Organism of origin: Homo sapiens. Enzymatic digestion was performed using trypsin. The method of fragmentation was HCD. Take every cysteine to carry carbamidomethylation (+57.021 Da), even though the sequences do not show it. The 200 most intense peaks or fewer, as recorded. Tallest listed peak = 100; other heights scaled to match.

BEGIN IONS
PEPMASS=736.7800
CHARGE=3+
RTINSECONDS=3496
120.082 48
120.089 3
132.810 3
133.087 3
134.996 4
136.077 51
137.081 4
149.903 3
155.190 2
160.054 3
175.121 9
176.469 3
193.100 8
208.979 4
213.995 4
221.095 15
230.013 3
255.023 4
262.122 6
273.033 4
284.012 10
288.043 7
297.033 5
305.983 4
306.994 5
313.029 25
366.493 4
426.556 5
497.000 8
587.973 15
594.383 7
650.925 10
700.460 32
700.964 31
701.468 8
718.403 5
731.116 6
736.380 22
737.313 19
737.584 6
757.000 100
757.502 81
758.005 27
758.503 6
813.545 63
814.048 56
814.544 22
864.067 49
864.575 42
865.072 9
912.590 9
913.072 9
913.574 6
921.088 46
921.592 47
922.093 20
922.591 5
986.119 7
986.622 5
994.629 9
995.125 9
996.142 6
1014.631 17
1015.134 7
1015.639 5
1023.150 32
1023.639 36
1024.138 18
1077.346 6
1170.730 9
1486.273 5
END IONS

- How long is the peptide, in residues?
  18 residues in total.

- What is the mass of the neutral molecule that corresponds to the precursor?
  Take the m/z, subtract 1.00728, multiply what remains by 3, and you get 2207.318 Da.

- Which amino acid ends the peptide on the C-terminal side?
  Arginine, R.

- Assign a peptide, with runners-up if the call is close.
  YGFNTILVILIWRIFIAR [99%]

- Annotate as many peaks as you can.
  [(120.082, "F immonium"), (136.077, "Y immonium"), (137.081, "Y immonium M+1"), (175.121, "y1"), (193.100, "a2"), (221.095, "b2"), (262.122, "FN internal"), (594.383, "y9(2+)"), (650.925, "y10(2+)"), (700.460, "y11(2+)"), (700.964, "y11(2+) M+1"), (701.468, "y11(2+) M+2"), (757.000, "y12(2+)"), (757.502, "y12(2+) M+1"), (758.005, "y12(2+) M+2"), (758.503, "y12(2+) M+3"), (813.545, "y13(2+)"), (814.048, "y13(2+) M+1"), (814.544, "y13(2+) M+2"), (864.067, "y14(2+)"), (864.575, "y14(2+) M+1"), (865.072, "y14(2+) M+2"), (921.088, "y15(2+)"), (921.592, "y15(2+) M+1"), (922.093, "y15(2+) M+2"), (922.591, "y15(2+) M+3"), (986.119, "y16-NH3(2+)"), (986.622, "y16-NH3(2+) M+1"), (994.629, "y16(2+)"), (995.125, "y16(2+) M+1"), (1014.631, "y17-NH3(2+)"), (1015.134, "y17-NH3(2+) M+1"), (1015.639, "y17-NH3(2+) M+2"), (1170.730, "y9-NH3")]

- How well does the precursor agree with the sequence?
  Error +9.0 ppm vs. calculated m/z 736.7734.

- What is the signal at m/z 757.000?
  m/z 757.000 represents y12(2+), namely the last 12 residues (LVILIWRIFIAR), charge 2+.

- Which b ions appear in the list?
  b2.